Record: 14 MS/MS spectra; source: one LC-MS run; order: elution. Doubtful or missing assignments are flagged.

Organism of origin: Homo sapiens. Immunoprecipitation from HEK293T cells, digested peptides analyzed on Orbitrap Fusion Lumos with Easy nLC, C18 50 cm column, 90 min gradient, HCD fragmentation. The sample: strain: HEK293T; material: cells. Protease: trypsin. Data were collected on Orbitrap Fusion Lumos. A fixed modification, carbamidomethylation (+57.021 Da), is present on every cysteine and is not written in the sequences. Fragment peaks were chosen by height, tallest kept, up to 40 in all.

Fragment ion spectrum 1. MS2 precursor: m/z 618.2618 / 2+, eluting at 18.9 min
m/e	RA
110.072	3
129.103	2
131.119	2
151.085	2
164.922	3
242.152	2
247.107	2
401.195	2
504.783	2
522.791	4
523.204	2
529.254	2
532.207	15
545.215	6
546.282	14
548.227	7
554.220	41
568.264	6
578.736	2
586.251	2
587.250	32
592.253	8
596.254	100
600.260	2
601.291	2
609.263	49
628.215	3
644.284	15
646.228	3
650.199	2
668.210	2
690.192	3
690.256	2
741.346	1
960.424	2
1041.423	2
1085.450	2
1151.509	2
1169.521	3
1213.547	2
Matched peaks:
110.072: imm H
129.103: y1-18
Peptide candidates:
#1 KNHACEMCGK isolated at M+1	55%
Measured neutral mass: 1234.509 Da (M+1 peak)

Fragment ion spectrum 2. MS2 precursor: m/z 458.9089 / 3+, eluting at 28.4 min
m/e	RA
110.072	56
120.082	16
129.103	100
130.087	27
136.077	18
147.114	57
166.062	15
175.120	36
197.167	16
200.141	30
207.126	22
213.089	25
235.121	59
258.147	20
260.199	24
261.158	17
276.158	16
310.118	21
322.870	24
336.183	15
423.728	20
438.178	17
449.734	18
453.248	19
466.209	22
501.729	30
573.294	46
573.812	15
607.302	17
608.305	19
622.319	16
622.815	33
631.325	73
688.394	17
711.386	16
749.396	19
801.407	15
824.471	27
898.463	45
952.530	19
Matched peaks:
129.103: y1-18
631.325: y11(2+)
147.114: y1
110.072: imm H
622.815: y11-17(2+)
130.087: y1-17
824.471: y7
260.199: y2
310.118: int(N(deam)GH)
258.147: a3
952.530: y8
438.178: int(N(deam)GHQ)
711.386: y6
622.319: y11-18(2+)
573.812: y10(2+)
Peptide candidates:
#1 LN(deam)GHQLENHALK	99%
PTMs: deamidation on N2; Intensity explained: 47%; Protein match: Insulin-like growth factor 2 mRNA-binding protein 1 (IGF2BP1, Q9NZI8); Protein's organism: Homo sapiens; Measured neutral mass: 1373.705 Da; Residues the ladder does not order: G3-H4, E7-A10

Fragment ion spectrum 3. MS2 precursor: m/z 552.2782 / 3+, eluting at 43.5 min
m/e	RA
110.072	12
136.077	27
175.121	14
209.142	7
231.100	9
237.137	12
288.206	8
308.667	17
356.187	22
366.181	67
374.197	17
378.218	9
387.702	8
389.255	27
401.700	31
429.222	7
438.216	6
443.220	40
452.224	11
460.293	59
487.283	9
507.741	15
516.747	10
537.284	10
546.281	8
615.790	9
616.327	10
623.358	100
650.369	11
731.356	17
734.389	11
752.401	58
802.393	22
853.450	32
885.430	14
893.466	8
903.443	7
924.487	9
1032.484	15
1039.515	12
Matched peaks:
623.358: y5
366.181: b6(2+)
460.293: y4
752.401: y6
443.220: b8-18(2+)
853.450: y7
401.700: b7(2+)
136.077: imm Y
389.255: y3
356.187: b3-18
802.393: b7
308.667: b5(2+)
374.197: b3
731.356: b6
507.741: b9-18(2+)
1032.484: b9
175.121: y1
885.430: b8-18
1039.515: y9
237.137: b2
110.072: imm H
734.389: y6-18
452.224: b8(2+)
616.327: b5
516.747: b9(2+)
924.487: y8
231.100: int(TE)
487.283: b4
288.206: y2
546.281: precursor-18(3+)
209.142: a2
903.443: b8
Peptide candidates:
#1 HVHLEN(deam)ATEYATLR	99%
PTMs: deamidation on N6; Intensity explained: 91%; Protein match: Uncharacterized protein C11orf52 (C11orf52, Q96A22); Protein's organism: Homo sapiens; Measured neutral mass: 1653.813 Da; Residues the ladder does not order: H1-V2

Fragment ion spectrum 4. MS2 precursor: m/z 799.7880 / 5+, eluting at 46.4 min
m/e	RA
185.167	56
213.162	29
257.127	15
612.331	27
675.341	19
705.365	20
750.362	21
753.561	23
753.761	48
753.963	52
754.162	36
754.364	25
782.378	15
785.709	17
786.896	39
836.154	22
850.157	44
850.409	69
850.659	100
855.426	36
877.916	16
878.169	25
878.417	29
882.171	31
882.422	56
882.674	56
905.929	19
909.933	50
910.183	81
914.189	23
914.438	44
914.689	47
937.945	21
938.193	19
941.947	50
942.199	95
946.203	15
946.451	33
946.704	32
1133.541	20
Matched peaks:
185.167: a2
786.896: y13(2+)
855.426: y14(2+)
213.162: b2
612.331: y10(2+)
705.365: y12(2+)
675.341: y17(3+)
785.709: y20(3+)
Peptide candidates:
#1 VLQQQGSQERSPGLMSEDSNLHYADIQVCSRPHAR isolated at M+1	60%
Measured neutral mass: 3993.904 Da (M+1 peak)

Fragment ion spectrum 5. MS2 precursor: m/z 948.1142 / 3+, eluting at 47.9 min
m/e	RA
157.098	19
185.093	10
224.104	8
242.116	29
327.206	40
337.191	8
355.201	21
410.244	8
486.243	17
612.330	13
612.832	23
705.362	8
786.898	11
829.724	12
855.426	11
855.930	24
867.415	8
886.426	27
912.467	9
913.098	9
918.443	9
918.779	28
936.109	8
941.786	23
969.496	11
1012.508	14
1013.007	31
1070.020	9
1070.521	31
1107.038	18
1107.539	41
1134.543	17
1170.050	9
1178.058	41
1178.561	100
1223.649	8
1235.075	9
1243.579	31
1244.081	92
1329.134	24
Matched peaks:
1178.561: y20(2+) isotope
1244.081: y21(2+) isotope
1178.058: y20(2+)
327.206: a4
1243.579: y21(2+)
1070.521: y18(2+) isotope
1013.007: y17(2+) isotope
242.116: b3
918.779: y24(3+) isotope
855.930: y14(2+) isotope
612.832: y10(2+) isotope
941.786: precursor-17(3+)
355.201: b4
157.098: a2
486.243: b5
1134.543: y19(2+)
1012.508: y17(2+)
612.330: y10(2+)
786.898: y13(2+)
855.426: y14(2+)
185.093: b2
1235.075: y21-17(2+)
1070.020: y18(2+)
918.443: y24(3+)
1223.649: y10
705.362: y12(2+)
337.191: b4-18
224.104: b3-18
Peptide candidates:
#1 SPGLMSEDSNLHYADIQVCSRPHAR isolated at M+2	90%
PTMs: only the fixed ones; Intensity explained: 79%; Protein match: Uncharacterized protein C11orf52 (C11orf52, Q96A22); Protein's organism: Homo sapiens; Measured neutral mass: 2841.321 Da (M+2 peak); Residues the ladder does not order: S9-L11, A14-D15, I16-R25

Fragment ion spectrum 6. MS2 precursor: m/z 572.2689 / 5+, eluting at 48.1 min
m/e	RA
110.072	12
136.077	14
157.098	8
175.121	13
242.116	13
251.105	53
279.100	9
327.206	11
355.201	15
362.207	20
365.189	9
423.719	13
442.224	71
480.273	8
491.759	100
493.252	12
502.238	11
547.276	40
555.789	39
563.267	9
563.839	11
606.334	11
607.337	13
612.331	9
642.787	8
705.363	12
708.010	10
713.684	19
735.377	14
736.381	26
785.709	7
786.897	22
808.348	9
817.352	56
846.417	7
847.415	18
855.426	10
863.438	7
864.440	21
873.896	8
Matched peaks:
491.759: y8(2+)
442.224: y7(2+)
817.352: b15(2+)
547.276: y9-17(2+)
555.789: y9(2+)
786.897: y13(2+)
362.207: y6(2+)
713.684: y18(3+)
355.201: b4
136.077: imm Y
175.121: y1
242.116: b3
110.072: imm H
705.363: y12(2+)
502.238: b5
327.206: a4
855.426: y14(2+)
612.331: y10(2+)
808.348: b15-18(2+)
642.787: b12(2+)
480.273: y4
873.896: b16(2+)
157.098: a2
785.709: y20(3+)
846.417: y14-18(2+)
Peptide candidates:
#1 SPGLM(ox)SEDSNLHYADIQVCSRPHAR isolated at M+1	98%
PTMs: oxidation on M5; Intensity explained: 70%; Protein match: Uncharacterized protein C11orf52 (C11orf52, Q96A22); Protein's organism: Homo sapiens; Measured neutral mass: 2856.308 Da (M+1 peak); Residues the ladder does not order: S1-G3, S6-E7, D8-L11, A14-D15, S20-R21, P22-A24

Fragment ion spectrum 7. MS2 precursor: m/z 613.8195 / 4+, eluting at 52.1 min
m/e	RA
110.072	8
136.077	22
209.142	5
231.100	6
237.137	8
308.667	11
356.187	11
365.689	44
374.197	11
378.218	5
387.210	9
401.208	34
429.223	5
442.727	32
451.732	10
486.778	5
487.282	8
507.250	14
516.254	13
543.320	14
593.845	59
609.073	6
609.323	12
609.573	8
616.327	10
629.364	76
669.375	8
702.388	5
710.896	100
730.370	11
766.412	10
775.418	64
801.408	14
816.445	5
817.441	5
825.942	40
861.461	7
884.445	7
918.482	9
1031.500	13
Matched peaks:
710.896: y12(2+)
629.364: y11(2+)
775.418: y13(2+)
593.845: y10(2+)
365.689: b6(2+)
825.942: y14(2+)
401.208: b7(2+)
442.727: b8-18(2+)
136.077: imm Y
507.250: b9-18(2+)
801.408: b7
543.320: y9(2+)
516.254: b9(2+)
1031.500: b9
609.323: precursor-17(4+)
356.187: b3-18
374.197: b3
308.667: b5(2+)
730.370: b6
451.732: b8(2+)
766.412: y13-18(2+)
616.327: b5
918.482: y16(2+)
110.072: imm H
609.573: precursor-17(4+) isotope
669.375: y6
487.282: b4
237.137: b2
884.445: b8-18
861.461: y15(2+)
231.100: int(TE)
609.073: precursor-18(4+)
209.142: a2
817.441: y7 isotope
702.388: y12-17(2+)
816.445: y7
486.778: y8(2+)
Peptide candidates:
#1 HVHLENATEYATLRFPQATPR isolated at M+1	99%
PTMs: none; Intensity explained: 97%; Protein match: Uncharacterized protein C11orf52 (C11orf52, Q96A22); Protein's organism: Homo sapiens; Measured neutral mass: 2451.249 Da (M+1 peak); Residues the ladder does not order: H1-V2, P16-R21

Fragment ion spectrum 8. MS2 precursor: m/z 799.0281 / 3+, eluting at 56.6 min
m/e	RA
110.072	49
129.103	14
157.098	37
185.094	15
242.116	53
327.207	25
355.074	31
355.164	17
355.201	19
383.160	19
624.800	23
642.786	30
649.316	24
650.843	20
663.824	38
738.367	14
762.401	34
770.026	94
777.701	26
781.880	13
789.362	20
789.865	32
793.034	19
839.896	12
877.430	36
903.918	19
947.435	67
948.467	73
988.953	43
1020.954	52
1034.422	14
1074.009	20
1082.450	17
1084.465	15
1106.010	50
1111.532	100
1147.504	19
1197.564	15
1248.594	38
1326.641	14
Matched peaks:
1111.532: y9
770.026: y20(3+)
948.467: y8
947.435: y16(2+)
242.116: b3
1020.954: y17(2+)
1106.010: y19(2+)
110.072: imm H
988.953: y17-64(2+)
1248.594: y10
157.098: a2
877.430: y7
762.401: y6
642.786: b12(2+)
777.701: precursor-64(3+)
327.207: a4
649.316: y5
624.800: y10(2+)
1074.009: y19-64(2+)
793.034: precursor-18(3+)
355.201: b4
1147.504: b11
903.918: y15(2+)
185.094: b2
1034.422: b10
738.367: y12(2+)
781.880: y13(2+)
Peptide candidates:
#1 SPGLM(ox)SEDSNLHYADIQVCSR	99%
PTMs: oxidation on M5; Intensity explained: 79%; Protein match: Uncharacterized protein C11orf52 (C11orf52, Q96A22); Protein's organism: Homo sapiens; Measured neutral mass: 2394.062 Da; Residues the ladder does not order: E7-D8, Q17-R21

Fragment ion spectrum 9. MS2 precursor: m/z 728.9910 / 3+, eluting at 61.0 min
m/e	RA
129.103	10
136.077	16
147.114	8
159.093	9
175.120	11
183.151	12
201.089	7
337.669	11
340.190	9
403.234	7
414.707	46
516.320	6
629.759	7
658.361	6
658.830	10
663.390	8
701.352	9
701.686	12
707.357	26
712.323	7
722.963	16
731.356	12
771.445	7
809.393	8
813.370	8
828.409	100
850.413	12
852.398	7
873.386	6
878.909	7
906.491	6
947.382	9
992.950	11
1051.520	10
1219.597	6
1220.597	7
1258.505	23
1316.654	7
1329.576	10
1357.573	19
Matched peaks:
828.409: y7
414.707: y7(2+)
1258.505: b13
1357.573: b14
136.077: imm Y
731.356: y6
337.669: y5(2+)
175.120: y1
992.950: y19(2+)
1329.576: a14
159.093: imm W
878.909: y17(2+)
201.089: b2
Peptide candidates:
#1 AENNSEVGASGYGVPGPTWDR plus a sodium ion in place of a proton (+21.982 Da), site not determined	40%
Measured neutral mass: 2183.951 Da

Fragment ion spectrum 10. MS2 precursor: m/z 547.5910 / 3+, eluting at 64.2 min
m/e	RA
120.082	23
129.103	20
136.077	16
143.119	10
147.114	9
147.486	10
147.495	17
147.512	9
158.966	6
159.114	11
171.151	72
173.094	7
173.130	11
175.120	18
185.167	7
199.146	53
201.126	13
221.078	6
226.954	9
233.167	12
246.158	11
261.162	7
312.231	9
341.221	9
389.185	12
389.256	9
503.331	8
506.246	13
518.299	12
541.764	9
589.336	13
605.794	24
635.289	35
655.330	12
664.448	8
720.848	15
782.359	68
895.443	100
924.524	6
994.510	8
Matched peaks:
605.794: y11(2+)
175.120: y1
720.848: y13(2+)
506.246: y9(2+)
589.336: y5
518.299: y4
655.330: y12(2+)
389.256: y3
541.764: y10(2+)
173.094: a2
Peptide candidates:
#1 EAMVQAEEAAAEITR with a sodium ion in place of a proton (+21.982 Da) (unlocalised)	90%
Protein match: Nucleolar protein 56 (NOP56, O00567); Protein's organism: Homo sapiens; Measured neutral mass: 1639.751 Da

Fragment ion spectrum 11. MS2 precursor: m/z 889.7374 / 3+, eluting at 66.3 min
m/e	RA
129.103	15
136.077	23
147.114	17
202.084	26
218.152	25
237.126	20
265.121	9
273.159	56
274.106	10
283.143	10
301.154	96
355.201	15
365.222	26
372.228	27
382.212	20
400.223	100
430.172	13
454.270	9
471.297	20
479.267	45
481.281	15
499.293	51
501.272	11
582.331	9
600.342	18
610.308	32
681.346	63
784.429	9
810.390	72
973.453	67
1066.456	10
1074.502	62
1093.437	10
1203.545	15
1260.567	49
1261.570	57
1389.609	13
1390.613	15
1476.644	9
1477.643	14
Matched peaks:
973.453: b10
147.114: y1
1203.545: b12
129.103: y1-18
355.201: b4-18
Peptide candidates:
#1 TTGLEEAAEAETAKDNGEAEDQEEK isolated at M+2	40%
#2 TTGLEEAAEAETAKDN(deam)GEAEDQEEK isolated at M+1	5%
Deamidation and a 13C precursor both add about 1 Da.
Measured neutral mass: 2666.190 Da (M+2 peak)

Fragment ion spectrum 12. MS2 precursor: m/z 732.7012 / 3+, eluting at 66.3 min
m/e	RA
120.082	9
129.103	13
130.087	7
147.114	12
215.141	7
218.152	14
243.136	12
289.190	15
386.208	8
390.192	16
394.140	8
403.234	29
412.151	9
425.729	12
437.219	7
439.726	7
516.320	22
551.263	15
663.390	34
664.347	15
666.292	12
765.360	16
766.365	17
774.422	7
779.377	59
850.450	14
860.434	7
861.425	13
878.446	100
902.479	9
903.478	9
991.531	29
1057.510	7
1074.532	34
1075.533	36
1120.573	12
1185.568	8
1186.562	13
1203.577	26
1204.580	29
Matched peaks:
1075.533: y11
1204.580: y12
991.531: b9
218.152: y2
1186.562: y12-18
129.103: y1-18
147.114: y1
1120.573: b10
120.082: imm F
130.087: y1-17
Peptide candidates:
#1 GLKKDSFSQESSPSSPSDLAK isolated at M+1	60%
#2 FITDNTVEERIVERAEM(ox)K	5%
Different peptides fit this precursor.
Measured neutral mass: 2195.082 Da (M+1 peak)

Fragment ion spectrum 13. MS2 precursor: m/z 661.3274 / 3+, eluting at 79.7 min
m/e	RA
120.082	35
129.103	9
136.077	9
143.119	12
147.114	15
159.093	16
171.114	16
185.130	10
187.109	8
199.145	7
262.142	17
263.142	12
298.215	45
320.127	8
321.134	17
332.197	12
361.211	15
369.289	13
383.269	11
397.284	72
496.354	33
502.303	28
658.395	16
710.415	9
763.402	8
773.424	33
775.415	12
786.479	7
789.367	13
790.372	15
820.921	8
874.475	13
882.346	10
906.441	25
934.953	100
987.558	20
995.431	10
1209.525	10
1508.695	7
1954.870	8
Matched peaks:
120.082: imm F
773.424: y8
502.303: y5
658.395: y7
790.372: b7 isotope
147.114: y1
789.367: b7
332.197: y3
129.103: y1-18
320.127: int(FGD)
Peptide candidates:
#1 DPMNLFAFGDVDGVGINAK isolated at M+2	90%
PTMs: none; Intensity explained: 25%; Protein match: NHL repeat-containing protein 2 (NHLRC2, Q8NBF2); Protein's organism: Homo sapiens; Measured neutral mass: 1980.960 Da (M+2 peak); Residues the ladder does not order: D1-A7, F8-V11, G13-V14, G15-I16, N17-A18

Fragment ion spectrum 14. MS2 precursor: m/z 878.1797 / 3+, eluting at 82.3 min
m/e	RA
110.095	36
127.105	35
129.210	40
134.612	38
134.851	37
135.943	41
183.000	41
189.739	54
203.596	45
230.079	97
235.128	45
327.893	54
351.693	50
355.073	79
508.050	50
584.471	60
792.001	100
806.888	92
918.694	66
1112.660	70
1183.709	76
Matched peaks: none
Peptide candidates: unassigned
Measured neutral mass: 2631.517 Da